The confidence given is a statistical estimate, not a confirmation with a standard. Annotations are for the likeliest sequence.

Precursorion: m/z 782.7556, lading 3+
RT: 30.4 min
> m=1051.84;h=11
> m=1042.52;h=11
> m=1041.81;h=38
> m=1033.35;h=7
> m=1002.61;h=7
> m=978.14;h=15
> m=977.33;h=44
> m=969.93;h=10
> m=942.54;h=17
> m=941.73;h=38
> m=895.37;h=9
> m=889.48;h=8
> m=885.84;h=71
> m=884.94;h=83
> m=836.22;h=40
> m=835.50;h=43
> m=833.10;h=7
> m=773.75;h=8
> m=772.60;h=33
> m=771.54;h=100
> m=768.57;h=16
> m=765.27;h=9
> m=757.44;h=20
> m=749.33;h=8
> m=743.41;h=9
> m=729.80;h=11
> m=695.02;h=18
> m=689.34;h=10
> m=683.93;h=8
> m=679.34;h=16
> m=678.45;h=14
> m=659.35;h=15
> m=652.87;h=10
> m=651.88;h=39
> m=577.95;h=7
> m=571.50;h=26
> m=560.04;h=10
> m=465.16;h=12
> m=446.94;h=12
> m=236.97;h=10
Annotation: 678.45 y12^2, 771.54 y14^2 +GE, 835.50 y15^2 +K, 884.94 y16^2 +V, 941.73 y17^2 +I, 977.33 y18^2 +A, 1041.81 y19^2 +E, 695.02 y19^3, 749.33 y20^3 +Y, 465.16 b4, 729.80 b13^2, 969.93 b18^2, 659.35 b6-18, 571.50 y10^2 or b16^3, 651.88 b12^2 or y18^3
Match: TYEAIVKGETIPRPGVPESFR (prob. 99%)
Modified residues: none
Theoretical neutral mass: 2345.2379 Da
Matched intensity: 57%
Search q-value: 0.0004
From protein: DNA-directed RNA polymerase subunit beta (rpoB, A0A2T5IJE2)
Protein positions: 1105-1125
Protein's organism: Trichococcus patagoniensis
Measured neutral mass: 2345.245 Da

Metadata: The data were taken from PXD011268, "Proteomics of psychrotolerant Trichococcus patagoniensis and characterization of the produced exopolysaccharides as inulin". organism=Trichococcus patagoniensis. Recorded for this sample: strain: DSM 18806T; material: cells; treatment: growth at 30 °C; extract: French press lysate, in-gel tryptic digest; fraction: gel slice a. Protease: trypsin. Precursors were fragmented using CID; instrument: LTQ Orbitrap. Expect fragment mass errors of up to 0.5 m/z.